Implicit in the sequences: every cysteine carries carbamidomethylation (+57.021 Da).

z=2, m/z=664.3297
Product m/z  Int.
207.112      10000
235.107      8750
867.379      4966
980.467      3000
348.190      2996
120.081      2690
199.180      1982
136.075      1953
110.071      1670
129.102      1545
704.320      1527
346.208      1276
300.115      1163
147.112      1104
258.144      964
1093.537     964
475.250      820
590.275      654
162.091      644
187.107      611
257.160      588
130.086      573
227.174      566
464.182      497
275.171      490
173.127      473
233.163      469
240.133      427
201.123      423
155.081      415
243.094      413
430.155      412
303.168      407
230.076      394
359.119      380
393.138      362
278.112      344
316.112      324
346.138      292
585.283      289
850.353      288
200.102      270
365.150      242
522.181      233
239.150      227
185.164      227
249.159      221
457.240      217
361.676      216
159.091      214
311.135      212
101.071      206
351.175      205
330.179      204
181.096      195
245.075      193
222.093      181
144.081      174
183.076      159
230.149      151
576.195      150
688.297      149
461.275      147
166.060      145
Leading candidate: SFIIYNDEAQK
ID confidence: 99%
Elemental formula: C60H90N14O20
Theoretical neutral mass: 1326.6456 Da
Share of listed intensity explained: 80%
Residues the ladder does not order: S1-F2
What each peak is: {"y1": 147.112, "y2": 275.171, "y3": 346.208, "y4": 475.250, "y5": 590.275, "y6": 704.320, "y7": 867.379, "y8": 980.467, "b2": 235.107, "b3": 348.190, "b4": 461.275, "y1-H2O": 129.102, "y1-NH3": 130.086, "y2-H2O": 257.160, "y2-NH3": 258.144, "y4-H2O": 457.240, "y7-NH3": 850.353, "b3-H2O": 330.179, "a2": 207.112, "int II-CO": 199.180, "int AQ": 200.102, "int II": 227.174, "int ND": 230.076, "int DE": 245.075, "int YN": 278.112, "int DEA": 316.112, "int NDE": 359.119, "int YND": 393.138, "int NDEA": 430.155, "int YNDE": 522.181, "immonium Q": 101.071, "immonium F": 120.081, "immonium Y": 136.075}

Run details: Taxonomy: Saccharomycopsis capsularis. Sample conditions: strain: NRRL Y-17639; genotype: tRNA-Leu(CAG) deletion; material: cells; treatment: sporulation condition; medium: YM agar; time: 24 days at 25 °C. Peptides were generated by digestion with trypsin. Instrument of acquisition: Q Exactive. The software merged each recognised isotope cluster into one peak at charge 1.